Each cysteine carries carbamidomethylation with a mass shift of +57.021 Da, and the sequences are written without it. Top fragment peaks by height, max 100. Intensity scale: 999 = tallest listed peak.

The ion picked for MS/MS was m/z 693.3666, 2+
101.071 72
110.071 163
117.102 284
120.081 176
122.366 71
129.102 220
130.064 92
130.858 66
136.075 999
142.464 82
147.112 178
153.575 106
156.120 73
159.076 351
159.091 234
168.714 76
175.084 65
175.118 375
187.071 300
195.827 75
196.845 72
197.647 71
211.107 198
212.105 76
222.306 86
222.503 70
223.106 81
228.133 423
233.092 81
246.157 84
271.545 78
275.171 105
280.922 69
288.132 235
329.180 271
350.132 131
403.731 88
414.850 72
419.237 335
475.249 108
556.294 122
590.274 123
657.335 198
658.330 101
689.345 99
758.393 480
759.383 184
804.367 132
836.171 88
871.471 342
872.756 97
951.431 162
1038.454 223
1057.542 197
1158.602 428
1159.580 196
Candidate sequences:
  VQTWLTTHPFR: almost certain
PTMs: none
Molecular formula: C65H96N18O16
Calculated monoisotopic mass: 1384.7252 Da
Precursor error: -4.7 ppm
Backbone bonds with an ion: 8 of 10
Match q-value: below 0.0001
Protein: Putative Universal stress protein (NITMOv2_3935, A0A0K2GH84)
Location: 164-174
Taxon: Nitrospira moscoviensis
Measured neutral mass: 1384.719 Da
Marked peaks:
101.071 → imm Q
110.071 → imm H
120.081 → imm F
159.091 → imm W
175.118 → y1
211.107 → b2-NH3
228.133 → b2
288.132 → internal TW
329.180 → b3
419.237 → y3
475.249 → b8-H2O^2
556.294 → y4
657.335 → y5
758.393 → y6
871.471 → y7
1057.542 → y8
1158.602 → y9

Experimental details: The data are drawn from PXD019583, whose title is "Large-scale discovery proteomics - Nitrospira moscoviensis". Sample species: Nitrospira moscoviensis. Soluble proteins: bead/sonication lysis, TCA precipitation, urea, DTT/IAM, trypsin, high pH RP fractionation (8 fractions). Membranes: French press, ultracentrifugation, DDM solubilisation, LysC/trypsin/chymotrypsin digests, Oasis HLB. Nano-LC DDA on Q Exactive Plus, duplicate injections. Sample details: run type: fraction series; strain: M-1; genome: NZ_CP011801.1; material: cells; medium: NOB mineral salts medium with nitrite; setting: membrane bioreactor, steady state; extract: soluble protein fraction, high pH reversed-phase fractionated; fraction: high pH fraction 8. Protease: trypsin.